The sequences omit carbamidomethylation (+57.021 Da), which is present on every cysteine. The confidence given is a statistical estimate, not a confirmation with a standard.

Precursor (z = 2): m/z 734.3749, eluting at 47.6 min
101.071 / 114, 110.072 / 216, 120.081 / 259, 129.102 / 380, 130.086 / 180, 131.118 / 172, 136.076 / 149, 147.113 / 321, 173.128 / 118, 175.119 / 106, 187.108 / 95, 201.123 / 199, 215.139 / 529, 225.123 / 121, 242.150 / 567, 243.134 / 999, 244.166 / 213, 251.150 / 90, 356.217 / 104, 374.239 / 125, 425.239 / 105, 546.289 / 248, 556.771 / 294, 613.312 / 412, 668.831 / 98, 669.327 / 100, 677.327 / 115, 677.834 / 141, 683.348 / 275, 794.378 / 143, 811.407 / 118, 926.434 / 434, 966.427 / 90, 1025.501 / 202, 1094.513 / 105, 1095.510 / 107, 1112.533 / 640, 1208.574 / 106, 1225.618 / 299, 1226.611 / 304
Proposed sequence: LQ[Deamidated]ISVDQHGDNLK
Est. probability: 99%
Modifications: deamidation on Q2
Monoisotopic mass: 1466.7365 Da
Error: -0.9 ppm
Share of listed intensity explained: 80%
Bond coverage: 10 of 12
Source protein: Keratin, type II cytoskeletal 4 (KRT4, P19013)
Location: 337-349
Protein's organism: Homo sapiens
Measured neutral mass: 1466.735 Da
Matched peaks:
101.071 imm Q
110.072 imm H
129.102 y1-H2O+
130.086 y1-NH3+
147.113 y1+
173.128 internal-IS-CO
187.108 internal-SV
201.123 internal-IS
215.139 a2+
225.123 b2-H2O+
243.134 b2+
356.217 b3+
374.239 y3+
425.239 b4-H2O+
546.289 y5+
556.771 y10++
613.312 y11++
668.831 y12-H2O++
669.327 y12-NH3++
677.834 y12++
683.348 y6+
794.378 y7-NH3+
811.407 y7+
926.434 y8+
1025.501 y9+
1094.513 b10+
1095.510 y10-NH3+
1112.533 y10+
1225.618 y11+
1226.611 y11+ 13C

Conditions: Species: Homo sapiens. The sample: material: saliva; clinical group: healthy; fraction: 6. Fragmented by HCD.